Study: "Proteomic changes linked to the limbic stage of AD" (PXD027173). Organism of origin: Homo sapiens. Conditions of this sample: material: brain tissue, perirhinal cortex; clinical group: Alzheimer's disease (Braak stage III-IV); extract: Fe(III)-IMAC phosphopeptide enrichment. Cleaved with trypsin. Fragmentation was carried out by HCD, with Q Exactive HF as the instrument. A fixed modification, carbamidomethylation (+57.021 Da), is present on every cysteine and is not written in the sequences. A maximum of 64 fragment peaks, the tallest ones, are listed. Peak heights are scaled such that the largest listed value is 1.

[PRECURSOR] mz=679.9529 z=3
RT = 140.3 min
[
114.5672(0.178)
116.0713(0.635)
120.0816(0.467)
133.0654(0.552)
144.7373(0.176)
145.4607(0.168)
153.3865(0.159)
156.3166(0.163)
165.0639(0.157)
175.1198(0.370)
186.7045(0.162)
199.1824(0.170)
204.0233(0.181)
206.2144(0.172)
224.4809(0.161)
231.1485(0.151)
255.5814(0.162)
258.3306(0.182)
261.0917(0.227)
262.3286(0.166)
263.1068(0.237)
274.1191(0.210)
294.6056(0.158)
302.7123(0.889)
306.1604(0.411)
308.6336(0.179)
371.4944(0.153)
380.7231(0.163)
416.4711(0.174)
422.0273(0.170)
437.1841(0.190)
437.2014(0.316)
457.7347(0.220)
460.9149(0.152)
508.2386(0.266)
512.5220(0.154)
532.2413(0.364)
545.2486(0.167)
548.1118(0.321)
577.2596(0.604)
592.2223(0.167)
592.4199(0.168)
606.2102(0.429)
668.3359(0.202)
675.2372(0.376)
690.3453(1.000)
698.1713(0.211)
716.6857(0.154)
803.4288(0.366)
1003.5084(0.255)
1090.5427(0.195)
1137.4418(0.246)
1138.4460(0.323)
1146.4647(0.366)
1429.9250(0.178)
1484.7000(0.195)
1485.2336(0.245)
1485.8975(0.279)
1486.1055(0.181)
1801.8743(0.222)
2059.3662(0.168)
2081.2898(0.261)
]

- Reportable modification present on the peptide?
  Yes - phosphorylation on S13.

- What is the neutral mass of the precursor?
  A neutral mass of 2036.837 Da follows from (m/z − 1.00728) × 3.

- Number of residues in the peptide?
  Its length is 17 residues.

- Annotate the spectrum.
  120.0816 → immonium F
175.1198 → y1
261.0917 → b2
306.1604 → y2
437.2014 → y3
508.2386 → y4
532.2413 → PFSAE internal
577.2596 → y5-H3PO4
606.2102 → b5
675.2372 → y5
690.3453 → y6-H3PO4
803.4288 → y7-H3PO4
1003.5084 → y9-H3PO4
1090.5427 → y10-H3PO4
1137.4418 → b10
1138.4460 → b10 isotope

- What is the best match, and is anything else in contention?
  - MEDTEPFSAELLS(ph)AMMR, 99%

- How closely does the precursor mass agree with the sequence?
  The m/z should be 679.9504 in theory, so the error is +3.6 ppm.

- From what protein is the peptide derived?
  Guanine nucleotide-binding protein G(o) subunit alpha (GNAO1, P09471), residues 114 to 130.